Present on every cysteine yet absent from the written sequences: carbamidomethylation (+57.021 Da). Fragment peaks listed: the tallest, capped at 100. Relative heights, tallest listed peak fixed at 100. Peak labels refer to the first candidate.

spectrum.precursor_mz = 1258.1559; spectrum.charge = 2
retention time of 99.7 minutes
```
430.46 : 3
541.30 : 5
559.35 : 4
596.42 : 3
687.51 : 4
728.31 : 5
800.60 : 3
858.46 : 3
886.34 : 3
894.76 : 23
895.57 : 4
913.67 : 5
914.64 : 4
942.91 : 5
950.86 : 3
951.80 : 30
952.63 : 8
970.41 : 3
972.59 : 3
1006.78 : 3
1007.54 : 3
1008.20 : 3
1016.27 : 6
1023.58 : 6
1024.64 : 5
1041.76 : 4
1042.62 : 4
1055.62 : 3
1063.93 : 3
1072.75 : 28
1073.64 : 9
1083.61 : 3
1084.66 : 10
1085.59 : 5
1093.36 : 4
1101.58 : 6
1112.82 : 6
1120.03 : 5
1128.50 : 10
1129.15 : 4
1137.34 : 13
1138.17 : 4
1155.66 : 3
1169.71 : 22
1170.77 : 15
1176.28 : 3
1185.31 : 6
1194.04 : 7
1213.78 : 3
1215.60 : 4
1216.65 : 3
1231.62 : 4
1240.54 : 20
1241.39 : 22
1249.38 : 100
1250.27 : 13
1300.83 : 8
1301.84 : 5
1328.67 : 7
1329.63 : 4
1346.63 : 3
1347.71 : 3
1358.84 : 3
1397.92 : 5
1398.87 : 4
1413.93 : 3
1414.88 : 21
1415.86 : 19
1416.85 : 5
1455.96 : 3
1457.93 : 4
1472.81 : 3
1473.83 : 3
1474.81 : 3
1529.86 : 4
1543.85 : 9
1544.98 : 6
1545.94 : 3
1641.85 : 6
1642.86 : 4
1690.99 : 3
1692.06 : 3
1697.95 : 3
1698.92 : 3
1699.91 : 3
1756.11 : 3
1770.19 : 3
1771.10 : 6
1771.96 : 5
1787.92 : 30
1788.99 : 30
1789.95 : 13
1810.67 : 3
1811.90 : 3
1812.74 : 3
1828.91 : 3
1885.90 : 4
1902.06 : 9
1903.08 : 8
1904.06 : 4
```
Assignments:
  430.46 y4
  559.35 y5 +E
  687.51 y6 +K
  800.60 y7 +L
  913.67 y8 +L
  1041.76 y9 +Q
  1112.82 y10 +A
  1169.71 y11 +G
  1300.83 y12 +M
  1414.88 y13 +N
  1543.85 y14 +E
  1690.99 y15 +F
  1787.92 y16 +P
  894.76 y16++
  1902.06 y17 +N
  951.80 y17++
  1072.75 y19++ +LE
  1137.34 y20++ +E
  728.31 b6
  972.59 b8 +PF
  1101.58 b9 +E
  1215.60 b10 +N
  1346.63 b11 +M
  1828.91 b16
  541.30 y5-H2O
  1023.58 y9-H2O
  596.42 b5-H2O
  1083.61 b9-H2O
  1328.67 b11-H2O
  1128.50 b20++ or y20-H2O++
  1249.38 precursor-H2O++
  1170.77 y11 M+1
  1216.65 b10 M+1
  1301.84 y12 M+1
  1347.71 b11 M+1
  1415.86 y13 M+1
  1544.98 y14 M+1
  1692.06 y15 M+1
  1788.99 y16 M+1
  1903.08 y17 M+1
Plausible peptides: {"EIELENPFENMGAQLLKEVAIK": "secure"}
Mods: none | Precursor mass error: -2.7 ppm | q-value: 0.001 | Protein match: Chaperonin GroEL (groEL, P0C923) | Location: 58-79 | Precursor neutral mass: 2514.297 Da

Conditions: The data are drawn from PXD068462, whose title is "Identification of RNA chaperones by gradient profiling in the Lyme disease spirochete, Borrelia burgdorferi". Sample from Borreliella burgdorferi. The sample: run type: fraction series; strain: B31-5A4; material: cell lysate; medium: BSK-II medium; extract: glycerol gradient 10-40% fraction; fraction: fraction 7. The protease used was trypsin. The fragmentation method was CID, and the measurements were made on LTQ Orbitrap Velos. Fragment masses are of low resolution, good to about 0.5 m/z.